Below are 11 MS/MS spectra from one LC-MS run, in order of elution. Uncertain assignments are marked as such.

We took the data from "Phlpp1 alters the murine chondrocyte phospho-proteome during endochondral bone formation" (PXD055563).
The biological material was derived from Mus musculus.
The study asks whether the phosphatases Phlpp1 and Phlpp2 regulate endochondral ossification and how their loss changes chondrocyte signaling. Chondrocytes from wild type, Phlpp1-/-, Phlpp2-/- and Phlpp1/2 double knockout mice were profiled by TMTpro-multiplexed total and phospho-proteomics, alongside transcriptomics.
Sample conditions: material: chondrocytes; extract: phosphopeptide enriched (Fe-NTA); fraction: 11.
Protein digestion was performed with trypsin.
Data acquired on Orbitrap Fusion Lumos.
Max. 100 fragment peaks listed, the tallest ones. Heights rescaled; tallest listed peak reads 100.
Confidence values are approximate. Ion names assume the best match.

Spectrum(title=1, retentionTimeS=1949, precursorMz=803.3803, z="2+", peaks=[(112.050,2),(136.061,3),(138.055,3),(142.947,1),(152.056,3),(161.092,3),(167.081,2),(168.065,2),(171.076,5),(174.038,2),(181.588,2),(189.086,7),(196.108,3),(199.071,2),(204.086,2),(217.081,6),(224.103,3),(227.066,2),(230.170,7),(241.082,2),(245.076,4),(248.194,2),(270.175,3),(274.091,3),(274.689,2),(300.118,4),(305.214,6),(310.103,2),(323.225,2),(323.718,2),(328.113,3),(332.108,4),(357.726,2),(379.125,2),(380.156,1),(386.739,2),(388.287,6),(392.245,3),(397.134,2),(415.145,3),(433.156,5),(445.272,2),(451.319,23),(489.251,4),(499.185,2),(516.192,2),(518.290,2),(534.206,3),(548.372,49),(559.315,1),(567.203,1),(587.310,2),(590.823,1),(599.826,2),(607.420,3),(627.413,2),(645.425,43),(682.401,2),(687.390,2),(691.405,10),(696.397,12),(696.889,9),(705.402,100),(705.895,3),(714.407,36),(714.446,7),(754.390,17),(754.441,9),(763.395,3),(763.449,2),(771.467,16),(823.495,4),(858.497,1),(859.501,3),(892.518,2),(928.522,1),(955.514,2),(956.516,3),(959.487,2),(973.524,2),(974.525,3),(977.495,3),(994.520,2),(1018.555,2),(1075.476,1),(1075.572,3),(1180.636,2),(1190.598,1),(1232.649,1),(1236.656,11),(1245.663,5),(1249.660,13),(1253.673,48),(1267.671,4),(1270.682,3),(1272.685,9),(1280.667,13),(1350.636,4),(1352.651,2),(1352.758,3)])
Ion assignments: 451.319 = y1 | 607.420 = y2 | 823.495 = y4 | 392.245 = b1 | 892.518 = y5-H3PO4 | 518.290 = b3-H3PO4 | 754.390 = precursor-H3PO4 2+ | 305.214 = intact tag
Peptide call: [TMTpro]-SGS[Phospho]S[Phospho]SERK[TMTpro]
Probability correct: 0.70
Other candidates: [TMTpro]-S[Phospho]GSS[Phospho]SERK[TMTpro] (0.20)

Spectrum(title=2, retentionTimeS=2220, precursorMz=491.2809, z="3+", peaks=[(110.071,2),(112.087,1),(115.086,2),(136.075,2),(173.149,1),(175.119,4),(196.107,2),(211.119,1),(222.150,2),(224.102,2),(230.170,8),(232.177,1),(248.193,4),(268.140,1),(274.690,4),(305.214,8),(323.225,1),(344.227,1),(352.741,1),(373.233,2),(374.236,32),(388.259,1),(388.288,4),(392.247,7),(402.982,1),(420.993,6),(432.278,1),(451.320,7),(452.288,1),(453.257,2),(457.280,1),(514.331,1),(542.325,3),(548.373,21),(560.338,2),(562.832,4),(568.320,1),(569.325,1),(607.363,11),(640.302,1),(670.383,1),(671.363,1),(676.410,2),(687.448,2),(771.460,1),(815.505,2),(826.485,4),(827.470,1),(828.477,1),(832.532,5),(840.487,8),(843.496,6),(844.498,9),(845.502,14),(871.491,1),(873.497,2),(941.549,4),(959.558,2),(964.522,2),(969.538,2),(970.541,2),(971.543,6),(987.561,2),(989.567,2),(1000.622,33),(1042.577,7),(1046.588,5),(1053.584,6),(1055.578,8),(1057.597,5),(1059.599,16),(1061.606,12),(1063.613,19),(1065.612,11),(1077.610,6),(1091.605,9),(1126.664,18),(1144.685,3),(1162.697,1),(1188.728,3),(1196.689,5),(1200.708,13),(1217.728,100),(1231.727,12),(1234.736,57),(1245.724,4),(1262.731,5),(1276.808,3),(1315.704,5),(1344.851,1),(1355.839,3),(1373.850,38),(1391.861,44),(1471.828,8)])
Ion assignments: 451.320 = y1 | 548.373 = y2 | 274.690 = y2 2+ | 352.741 = y3 2+ | 388.259 = y4 2+ | 832.532 = y5 | 640.302 = b3 | 687.448 = y3-NH3 | 344.227 = y3-NH3 2+ | 815.505 = y5-NH3 | 542.325 = b3-H3PO4 | 670.383 = b5-H3PO4 | 826.485 = b6-H3PO4 | 1471.828 = precursor | 112.087 = imm. R-NH3 | 305.214 = intact tag
Peptide call: [TMTpro]-GT[Phospho]PGARPK[TMTpro]
Probability correct: 0.90

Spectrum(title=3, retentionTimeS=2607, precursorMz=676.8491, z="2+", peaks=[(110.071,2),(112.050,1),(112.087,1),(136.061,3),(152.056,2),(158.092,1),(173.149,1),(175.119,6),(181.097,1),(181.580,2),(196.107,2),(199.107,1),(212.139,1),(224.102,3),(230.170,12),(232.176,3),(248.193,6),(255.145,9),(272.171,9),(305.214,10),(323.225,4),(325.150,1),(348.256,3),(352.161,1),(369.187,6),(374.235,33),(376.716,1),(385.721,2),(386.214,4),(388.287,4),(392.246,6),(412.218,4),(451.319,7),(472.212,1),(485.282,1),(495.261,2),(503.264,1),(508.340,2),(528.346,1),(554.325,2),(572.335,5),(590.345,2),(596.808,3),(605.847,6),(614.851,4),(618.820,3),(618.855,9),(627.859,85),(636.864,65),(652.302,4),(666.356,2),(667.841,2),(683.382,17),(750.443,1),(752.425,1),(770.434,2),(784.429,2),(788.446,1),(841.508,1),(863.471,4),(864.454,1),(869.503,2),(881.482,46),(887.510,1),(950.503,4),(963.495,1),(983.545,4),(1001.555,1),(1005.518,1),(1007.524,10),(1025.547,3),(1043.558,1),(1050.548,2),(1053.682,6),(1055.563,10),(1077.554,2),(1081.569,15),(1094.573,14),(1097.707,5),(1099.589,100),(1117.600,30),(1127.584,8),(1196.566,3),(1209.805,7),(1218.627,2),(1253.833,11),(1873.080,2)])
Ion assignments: 175.119 = y1 | 272.171 = y2 | 386.214 = y3 | 485.282 = y4 | 683.382 = y6 | 784.429 = y7 | 881.482 = y8 | 472.212 = b1 | 158.092 = y1-NH3 | 255.145 = y2-NH3 | 369.187 = y3-NH3 | 666.356 = y6-NH3 | 863.471 = y8-H2O | 864.454 = y8-NH3 | 572.335 = b3-H3PO4 | 652.302 = b3-H2O | 770.434 = b5-H3PO4 | 869.503 = b6-H3PO4 | 983.545 = b7-H3PO4 | 627.859 = precursor-H3PO4 2+ | 667.841 = precursor-H2O 2+ | 412.218 = PTVN internal | 112.087 = imm. R-NH3 | 305.214 = intact tag
Peptide call: [TMTpro]-S[Phospho]PTPTVNPR
Probability correct: 0.99

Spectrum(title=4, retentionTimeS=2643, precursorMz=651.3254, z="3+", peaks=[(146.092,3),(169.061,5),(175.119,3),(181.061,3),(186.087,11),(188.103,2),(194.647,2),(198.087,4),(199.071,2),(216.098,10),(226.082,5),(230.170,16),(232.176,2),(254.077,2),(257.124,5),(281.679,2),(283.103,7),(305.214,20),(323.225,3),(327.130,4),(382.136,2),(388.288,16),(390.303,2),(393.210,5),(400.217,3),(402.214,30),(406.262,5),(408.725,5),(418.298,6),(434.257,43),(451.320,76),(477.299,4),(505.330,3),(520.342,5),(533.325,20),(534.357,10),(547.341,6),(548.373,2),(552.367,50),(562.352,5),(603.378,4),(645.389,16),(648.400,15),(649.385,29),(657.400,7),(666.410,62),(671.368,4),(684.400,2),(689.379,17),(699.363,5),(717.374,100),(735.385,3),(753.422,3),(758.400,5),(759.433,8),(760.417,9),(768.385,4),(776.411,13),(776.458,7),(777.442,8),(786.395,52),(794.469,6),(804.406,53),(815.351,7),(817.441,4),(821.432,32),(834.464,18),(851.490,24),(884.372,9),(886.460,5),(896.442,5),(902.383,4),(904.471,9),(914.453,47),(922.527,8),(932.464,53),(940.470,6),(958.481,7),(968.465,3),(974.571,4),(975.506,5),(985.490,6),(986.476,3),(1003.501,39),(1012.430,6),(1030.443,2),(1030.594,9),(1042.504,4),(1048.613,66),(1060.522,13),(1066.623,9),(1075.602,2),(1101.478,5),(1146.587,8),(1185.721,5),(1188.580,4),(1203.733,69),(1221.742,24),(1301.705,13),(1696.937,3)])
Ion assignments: 451.320 = y1 | 552.367 = y2 | 666.410 = y3 | 794.469 = y4 | 851.490 = y5 | 922.527 = y6 | 434.257 = b1 | 533.325 = b2 | 815.351 = b4 | 902.383 = b5 | 1030.443 = b6 | 1101.478 = b7 | 534.357 = y2-H2O | 648.400 = y3-H2O | 649.385 = y3-NH3 | 776.458 = y4-H2O | 777.442 = y4-NH3 | 834.464 = y5-NH3 | 717.374 = b4-H3PO4 | 804.406 = b5-H3PO4 | 884.372 = b5-H2O | 932.464 = b6-H3PO4 | 1012.430 = b6-H2O | 1003.501 = b7-H3PO4 | 1060.522 = b8-H3PO4 | 1188.580 = b9-H3PO4 | 406.262 = a1 | 505.330 = a2 | 186.087 = GQ internal | 188.103 = SQ-CO internal | 198.087 = SQ-H2O internal | 216.098 = SQ internal | 257.124 = QAG internal | 305.214 = intact tag
Peptide call: [TMTpro]-EVS[Phospho]DSQAGQNTK[TMTpro]
Probability correct: 0.98

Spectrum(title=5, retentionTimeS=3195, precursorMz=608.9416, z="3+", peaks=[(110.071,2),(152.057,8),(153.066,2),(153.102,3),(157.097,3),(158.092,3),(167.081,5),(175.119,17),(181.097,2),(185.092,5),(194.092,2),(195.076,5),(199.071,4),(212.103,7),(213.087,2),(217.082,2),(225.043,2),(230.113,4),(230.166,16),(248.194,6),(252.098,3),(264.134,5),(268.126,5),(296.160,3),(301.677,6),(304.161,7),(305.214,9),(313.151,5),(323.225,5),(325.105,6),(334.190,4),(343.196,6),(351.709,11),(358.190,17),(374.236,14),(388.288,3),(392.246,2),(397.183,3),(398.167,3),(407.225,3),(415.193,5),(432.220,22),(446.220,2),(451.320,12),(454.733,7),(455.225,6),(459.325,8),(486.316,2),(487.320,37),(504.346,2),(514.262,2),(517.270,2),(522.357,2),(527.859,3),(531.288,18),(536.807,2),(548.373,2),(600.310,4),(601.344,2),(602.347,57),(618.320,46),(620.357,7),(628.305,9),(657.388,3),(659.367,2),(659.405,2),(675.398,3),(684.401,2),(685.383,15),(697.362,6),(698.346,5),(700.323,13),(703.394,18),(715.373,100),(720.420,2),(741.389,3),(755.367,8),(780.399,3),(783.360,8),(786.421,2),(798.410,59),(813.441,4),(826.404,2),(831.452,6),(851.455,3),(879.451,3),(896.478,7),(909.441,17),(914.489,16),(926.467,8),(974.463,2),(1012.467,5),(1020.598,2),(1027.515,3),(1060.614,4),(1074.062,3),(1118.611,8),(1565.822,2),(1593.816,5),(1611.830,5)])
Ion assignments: 175.119 = y1 | 304.161 = y2 | 432.220 = y3 | 531.288 = y4 | 618.320 = y5 | 715.373 = y6 | 358.190 = y6 2+ | 700.323 = b3 | 158.092 = y1-NH3 | 415.193 = y3-NH3 | 514.262 = y4-NH3 | 600.310 = y5-H2O | 697.362 = y6-H2O | 698.346 = y6-NH3 | 798.410 = y7-H3PO4 | 926.467 = y8-H3PO4 | 1027.515 = y9-H3PO4 | 487.320 = b2-H3PO4 | 602.347 = b3-H3PO4 | 703.394 = b4-H3PO4 | 783.360 = b4-H2O | 831.452 = b5-H3PO4 | 1012.467 = b6-H3PO4 | 157.097 = PS-CO internal | 167.081 = PS-H2O internal | 185.092 = PS internal | 199.071 = DT-H2O internal | 212.103 = TQ-H2O internal | 217.082 = DT internal | 230.113 = TQ internal | 305.214 = intact tag
Peptide call: [TMTpro]-S[Phospho]IDTQT[Phospho]PSVQER
Probability correct: 0.99

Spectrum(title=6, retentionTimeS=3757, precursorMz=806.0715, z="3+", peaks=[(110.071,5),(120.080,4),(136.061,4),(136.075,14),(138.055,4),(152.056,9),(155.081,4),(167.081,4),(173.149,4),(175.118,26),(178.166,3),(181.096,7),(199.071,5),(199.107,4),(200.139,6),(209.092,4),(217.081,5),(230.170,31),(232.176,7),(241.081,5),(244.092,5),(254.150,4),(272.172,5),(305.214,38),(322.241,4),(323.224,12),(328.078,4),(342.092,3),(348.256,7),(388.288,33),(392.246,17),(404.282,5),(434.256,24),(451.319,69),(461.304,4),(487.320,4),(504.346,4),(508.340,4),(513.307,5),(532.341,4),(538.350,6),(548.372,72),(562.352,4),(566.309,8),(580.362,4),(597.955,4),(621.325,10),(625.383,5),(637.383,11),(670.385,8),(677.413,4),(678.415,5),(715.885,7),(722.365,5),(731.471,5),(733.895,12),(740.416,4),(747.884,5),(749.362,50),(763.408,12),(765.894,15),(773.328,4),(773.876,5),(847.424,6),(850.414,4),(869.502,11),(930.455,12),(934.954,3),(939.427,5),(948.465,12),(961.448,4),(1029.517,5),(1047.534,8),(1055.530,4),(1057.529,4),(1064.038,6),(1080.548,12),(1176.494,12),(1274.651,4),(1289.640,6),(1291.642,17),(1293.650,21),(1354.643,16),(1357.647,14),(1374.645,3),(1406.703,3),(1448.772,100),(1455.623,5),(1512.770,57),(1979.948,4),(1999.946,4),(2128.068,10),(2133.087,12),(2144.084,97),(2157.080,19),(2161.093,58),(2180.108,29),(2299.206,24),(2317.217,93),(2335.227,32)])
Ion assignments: 451.319 = y1 | 538.350 = y2 | 625.383 = y3 | 869.502 = y5 | 513.307 = y6 2+ | 670.385 = y9 2+ | 392.246 = b1 | 566.309 = b3 | 722.365 = b5-H3PO4 | 850.414 = b6-H3PO4 | 847.424 = b13-H3PO4 2+ | 120.080 = imm. F | 305.214 = intact tag
Peptide call: [TMTpro]-SSSS[Phospho]SQESLNRPFSSK[TMTpro]
Probability correct: 0.55
Other candidates: [TMTpro]-SSSSS[Phospho]QESLNRPFSSK[TMTpro] (0.30)

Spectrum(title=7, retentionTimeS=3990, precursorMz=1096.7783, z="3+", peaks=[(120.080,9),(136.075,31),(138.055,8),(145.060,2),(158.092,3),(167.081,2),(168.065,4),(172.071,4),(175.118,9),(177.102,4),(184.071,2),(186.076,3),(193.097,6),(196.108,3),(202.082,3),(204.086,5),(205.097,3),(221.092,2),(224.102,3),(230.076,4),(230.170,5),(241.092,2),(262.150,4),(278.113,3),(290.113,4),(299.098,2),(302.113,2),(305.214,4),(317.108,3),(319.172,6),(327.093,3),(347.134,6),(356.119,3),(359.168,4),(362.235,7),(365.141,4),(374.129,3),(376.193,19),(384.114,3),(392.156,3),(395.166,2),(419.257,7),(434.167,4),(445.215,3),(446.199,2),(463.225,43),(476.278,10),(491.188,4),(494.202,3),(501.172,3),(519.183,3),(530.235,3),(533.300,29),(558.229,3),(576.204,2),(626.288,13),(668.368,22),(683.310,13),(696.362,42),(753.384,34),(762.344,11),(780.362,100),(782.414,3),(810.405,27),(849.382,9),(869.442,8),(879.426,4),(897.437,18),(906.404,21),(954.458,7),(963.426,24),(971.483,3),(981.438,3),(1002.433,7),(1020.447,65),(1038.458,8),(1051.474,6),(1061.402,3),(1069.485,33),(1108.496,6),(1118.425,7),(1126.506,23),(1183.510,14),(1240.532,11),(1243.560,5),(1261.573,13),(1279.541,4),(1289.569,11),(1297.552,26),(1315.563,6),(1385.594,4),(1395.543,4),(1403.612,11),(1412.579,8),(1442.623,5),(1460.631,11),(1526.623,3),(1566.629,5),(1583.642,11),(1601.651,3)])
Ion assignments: 175.118 = y1 | 262.150 = y2 | 319.172 = y3 | 376.193 = y4 | 463.225 = y5 | 626.288 = y6 | 683.310 = y7 | 780.362 = y8 | 1061.402 = y11 | 1118.425 = y12 | 362.235 = b1 | 419.257 = b2 | 476.278 = b3 | 533.300 = b4 | 696.362 = b5 | 753.384 = b6 | 810.405 = b7 | 897.437 = b8 | 954.458 = b9 | 1069.485 = b10 | 1126.506 = b11 | 1289.569 = b12 | 1403.612 = b13 | 1460.631 = b14 | 158.092 = y1-NH3 | 359.168 = y4-NH3 | 445.215 = y5-H2O | 446.199 = y5-NH3 | 762.344 = y8-H2O | 849.382 = y9-H3PO4 | 906.404 = y10-H3PO4 | 963.426 = y11-H3PO4 | 1020.447 = y12-H3PO4 | 1183.510 = y13-H3PO4 | 1240.532 = y14-H3PO4 | 1297.552 = y15-H3PO4 | 1412.579 = y16-H3PO4 | 1526.623 = y17-H3PO4 | 1583.642 = y18-H3PO4 | 879.426 = b8-H2O | 1051.474 = b10-H2O | 1108.496 = b11-H2O | 1385.594 = b13-H2O | 1442.623 = b14-H2O | 668.368 = a5 | 782.414 = a7 | 869.442 = a8 | 1261.573 = a12 | 145.060 = GS internal | 172.071 = NG internal | 177.102 = GF-CO internal | 184.071 = GGS-H2O internal | 193.097 = GY-CO internal | 202.082 = GGS internal | 205.097 = GF internal | 221.092 = GY internal | 230.076 = ND internal | 278.113 = YN internal | 317.108 = GSGD internal | 392.156 = GYNG internal | 434.167 = FGND internal | 120.080 = imm. F | 136.075 = imm. Y | 305.214 = intact tag
Peptide call: [TMTpro]-GGGGYGGSGDGYNGFGNDGGYGGGS[Phospho]PGYSGGSR
Probability correct: 0.99

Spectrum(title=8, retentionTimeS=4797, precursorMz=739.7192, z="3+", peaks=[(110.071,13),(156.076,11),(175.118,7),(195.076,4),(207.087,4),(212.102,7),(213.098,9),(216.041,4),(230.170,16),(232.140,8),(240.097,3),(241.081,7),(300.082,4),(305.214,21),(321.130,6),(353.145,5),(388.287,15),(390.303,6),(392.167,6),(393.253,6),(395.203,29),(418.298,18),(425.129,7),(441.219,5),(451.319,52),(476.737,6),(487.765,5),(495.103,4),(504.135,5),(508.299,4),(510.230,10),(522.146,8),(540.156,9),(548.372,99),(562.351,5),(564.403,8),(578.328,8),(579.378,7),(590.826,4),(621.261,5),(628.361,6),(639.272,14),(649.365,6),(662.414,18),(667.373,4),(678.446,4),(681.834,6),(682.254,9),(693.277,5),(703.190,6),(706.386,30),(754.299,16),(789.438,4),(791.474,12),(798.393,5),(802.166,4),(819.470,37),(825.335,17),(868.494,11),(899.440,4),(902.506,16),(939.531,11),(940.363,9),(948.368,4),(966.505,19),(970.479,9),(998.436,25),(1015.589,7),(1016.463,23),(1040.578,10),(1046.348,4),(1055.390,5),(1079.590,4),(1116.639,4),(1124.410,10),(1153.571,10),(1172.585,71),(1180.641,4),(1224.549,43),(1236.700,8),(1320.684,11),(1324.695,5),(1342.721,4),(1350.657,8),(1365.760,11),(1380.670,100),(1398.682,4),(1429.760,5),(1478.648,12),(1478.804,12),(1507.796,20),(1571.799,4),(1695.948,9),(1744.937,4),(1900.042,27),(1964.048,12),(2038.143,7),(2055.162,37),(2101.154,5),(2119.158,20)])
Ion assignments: 451.319 = y1 | 548.372 = y2 | 662.414 = y3 | 1398.682 = y9 | 418.298 = b1 | 578.328 = b2 | 649.365 = b3 | 706.386 = b4 | 819.470 = b5 | 966.505 = b6 | 1079.590 = b7 | 1180.641 = b8 | 868.494 = y5-H3PO4 | 939.531 = y6-H3PO4 | 1040.578 = y7-H3PO4 | 1380.670 = y9-H2O | 902.506 = b6-CH4SO | 1015.589 = b7-CH4SO | 1116.639 = b8-CH4SO | 1320.684 = b10-H3PO4 | 1571.799 = b12-H3PO4 | 390.303 = a1 | 791.474 = a5 | 110.071 = imm. H | 305.214 = intact tag
Peptide call: [TMTpro]-LC[Carbamidomethyl]AGIM[Oxidation]ITAS[Phospho]HNPK[TMTpro]
Probability correct: 0.99

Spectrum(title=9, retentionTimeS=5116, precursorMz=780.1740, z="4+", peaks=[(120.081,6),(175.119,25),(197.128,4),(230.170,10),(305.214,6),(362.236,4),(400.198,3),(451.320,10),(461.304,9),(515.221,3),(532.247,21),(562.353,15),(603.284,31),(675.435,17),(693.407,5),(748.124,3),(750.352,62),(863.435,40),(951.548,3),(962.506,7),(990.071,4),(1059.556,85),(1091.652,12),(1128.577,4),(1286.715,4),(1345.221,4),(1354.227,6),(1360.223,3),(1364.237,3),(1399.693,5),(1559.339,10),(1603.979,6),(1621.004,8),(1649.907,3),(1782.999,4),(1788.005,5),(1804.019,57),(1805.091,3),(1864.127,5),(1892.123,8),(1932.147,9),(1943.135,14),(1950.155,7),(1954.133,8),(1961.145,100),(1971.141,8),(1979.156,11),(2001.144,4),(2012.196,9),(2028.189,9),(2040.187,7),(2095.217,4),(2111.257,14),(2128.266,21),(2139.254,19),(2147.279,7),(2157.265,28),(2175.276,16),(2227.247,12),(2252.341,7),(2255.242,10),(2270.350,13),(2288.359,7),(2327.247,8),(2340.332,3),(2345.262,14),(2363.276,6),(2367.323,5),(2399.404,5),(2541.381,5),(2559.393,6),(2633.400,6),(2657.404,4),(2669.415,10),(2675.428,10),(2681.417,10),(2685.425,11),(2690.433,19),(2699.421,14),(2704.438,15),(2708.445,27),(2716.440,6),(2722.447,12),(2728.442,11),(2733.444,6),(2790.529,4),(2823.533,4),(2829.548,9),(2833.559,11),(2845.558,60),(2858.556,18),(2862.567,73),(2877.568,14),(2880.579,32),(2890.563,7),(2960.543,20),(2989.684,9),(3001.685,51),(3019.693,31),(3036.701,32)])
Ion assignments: 175.119 = y1 | 532.247 = y5 | 603.284 = y6 | 750.352 = y7 | 863.435 = y8 | 962.506 = y9 | 1059.556 = y10 | 362.236 = b1 | 461.304 = b2 | 562.353 = b3 | 675.435 = b4 | 1091.652 = b7 | 1621.004 = b9 | 1805.091 = b11 | 1892.123 = b12 | 2255.242 = b15 | 400.198 = y3-H2O | 515.221 = y5-NH3 | 1128.577 = y11-H3PO4 | 1399.693 = y14-H3PO4 | 2345.262 = y19-H3PO4 | 2559.393 = y21-H3PO4 | 1603.979 = b9-NH3 | 1961.145 = b13-H3PO4 | 2157.265 = b15-H3PO4 | 2270.350 = b16-H3PO4 | 1864.127 = a12 | 2227.247 = a15 | 1559.339 = precursor 2+ | 197.128 = PV internal | 120.081 = imm. F | 305.214 = intact tag
Peptide call: [TMTpro]-GVTIPYRPK[TMTpro]PSSS[Phospho]PVIFAGGQDR
Probability correct: 0.95

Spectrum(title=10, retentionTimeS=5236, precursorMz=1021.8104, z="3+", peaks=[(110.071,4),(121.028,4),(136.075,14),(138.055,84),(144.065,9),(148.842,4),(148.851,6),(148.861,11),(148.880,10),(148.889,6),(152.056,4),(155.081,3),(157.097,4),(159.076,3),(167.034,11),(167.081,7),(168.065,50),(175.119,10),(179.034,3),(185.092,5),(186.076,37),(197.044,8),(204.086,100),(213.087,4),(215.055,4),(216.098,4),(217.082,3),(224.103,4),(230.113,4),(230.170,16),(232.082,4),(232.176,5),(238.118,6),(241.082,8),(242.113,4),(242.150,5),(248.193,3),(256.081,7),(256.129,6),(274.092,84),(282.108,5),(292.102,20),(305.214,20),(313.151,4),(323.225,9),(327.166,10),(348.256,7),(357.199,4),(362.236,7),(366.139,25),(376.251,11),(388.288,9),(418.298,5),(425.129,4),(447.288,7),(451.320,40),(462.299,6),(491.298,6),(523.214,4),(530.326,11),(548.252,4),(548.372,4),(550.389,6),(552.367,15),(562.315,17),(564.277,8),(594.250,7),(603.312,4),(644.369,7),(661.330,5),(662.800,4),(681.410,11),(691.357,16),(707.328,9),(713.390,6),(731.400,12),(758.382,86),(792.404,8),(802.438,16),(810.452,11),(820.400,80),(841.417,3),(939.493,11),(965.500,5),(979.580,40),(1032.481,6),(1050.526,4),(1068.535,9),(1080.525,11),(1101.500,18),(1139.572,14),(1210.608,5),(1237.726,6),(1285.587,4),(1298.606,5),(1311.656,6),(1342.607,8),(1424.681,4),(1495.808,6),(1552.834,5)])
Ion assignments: 451.320 = y1 | 552.367 = y2 | 681.410 = y3 | 810.452 = y4 | 939.493 = y5 | 1068.535 = y6 | 1139.572 = y7 | 1210.608 = y8 | 1311.656 = y9 | 376.251 = b1 | 447.288 = b2 | 562.315 = b3 | 691.357 = b4 | 820.400 = b5 | 1032.481 = b7 | 1050.526 = y6-H2O | 1101.500 = b8-H3PO4 | 1285.587 = b10-H3PO4 | 1342.607 = b11-H3PO4 | 348.256 = a1 | 792.404 = a5 | 216.098 = SGA internal | 224.103 = PSG-H2O internal | 242.113 = PSG internal | 242.150 = GAL internal | 313.151 = PSGA internal | 305.214 = intact tag
Peptide call: [TMTpro]-AADEEPDS[Phospho]PSGALQTAAEEEETK[TMTpro]
Probability correct: 0.95

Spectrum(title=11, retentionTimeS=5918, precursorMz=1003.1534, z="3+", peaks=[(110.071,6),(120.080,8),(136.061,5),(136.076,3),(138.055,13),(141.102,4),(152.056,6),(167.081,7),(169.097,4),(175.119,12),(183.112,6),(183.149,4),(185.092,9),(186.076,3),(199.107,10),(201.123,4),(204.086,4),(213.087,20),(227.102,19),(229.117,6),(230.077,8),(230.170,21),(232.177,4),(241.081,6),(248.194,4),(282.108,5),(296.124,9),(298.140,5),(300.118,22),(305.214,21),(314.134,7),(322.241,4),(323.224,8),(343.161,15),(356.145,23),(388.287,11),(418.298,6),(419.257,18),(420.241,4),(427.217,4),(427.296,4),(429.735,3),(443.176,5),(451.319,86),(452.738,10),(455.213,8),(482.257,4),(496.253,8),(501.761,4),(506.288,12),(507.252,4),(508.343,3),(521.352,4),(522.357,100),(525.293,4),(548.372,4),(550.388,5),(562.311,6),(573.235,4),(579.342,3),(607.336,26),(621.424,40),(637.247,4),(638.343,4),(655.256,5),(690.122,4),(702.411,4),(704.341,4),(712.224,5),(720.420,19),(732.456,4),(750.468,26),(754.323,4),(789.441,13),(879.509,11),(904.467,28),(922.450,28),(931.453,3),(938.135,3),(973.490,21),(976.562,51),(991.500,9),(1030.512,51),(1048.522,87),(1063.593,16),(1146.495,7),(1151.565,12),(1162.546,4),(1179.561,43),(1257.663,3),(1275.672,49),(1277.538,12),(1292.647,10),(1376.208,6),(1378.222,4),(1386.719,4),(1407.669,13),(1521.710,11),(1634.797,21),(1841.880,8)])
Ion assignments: 451.319 = y1 | 522.357 = y2 | 621.424 = y3 | 750.468 = y4 | 879.509 = y5 | 976.562 = y6 | 1063.593 = y7 | 1275.672 = y9 | 638.343 = y9 2+ | 419.257 = b1 | 506.288 = b2 | 607.336 = b3 | 720.420 = b4 | 1146.495 = b8 | 1277.538 = b9 | 732.456 = y4-H2O | 1257.663 = y9-H2O | 702.411 = b4-H2O | 789.441 = b5-H3PO4 | 904.467 = b6-H3PO4 | 991.500 = b7-H3PO4 | 1048.522 = b8-H3PO4 | 1179.561 = b9-H3PO4 | 1292.647 = b10-H3PO4 | 1407.669 = b11-H3PO4 | 1521.710 = b12-H3PO4 | 1634.797 = b13-H3PO4 | 579.342 = a3 | 167.081 = SP-H2O internal | 185.092 = SP internal | 199.107 = PE-CO internal | 201.123 = ID-CO internal | 213.087 = PD internal | 227.102 = PE internal | 229.117 = ID internal | 230.077 = DN internal | 282.108 = PDS-H2O internal | 296.124 = SPE-H2O internal | 300.118 = PDS internal | 314.134 = SPE internal | 343.161 = IDN internal | 356.145 = PEE internal | 443.176 = SPEE internal | 455.213 = PEEV internal | 655.256 = PDSPEE internal | 305.214 = intact tag
Peptide call: [TMTpro]-NSTLS[Phospho]DSGMIDNLPDSPEEVAK[TMTpro]
Probability correct: 0.98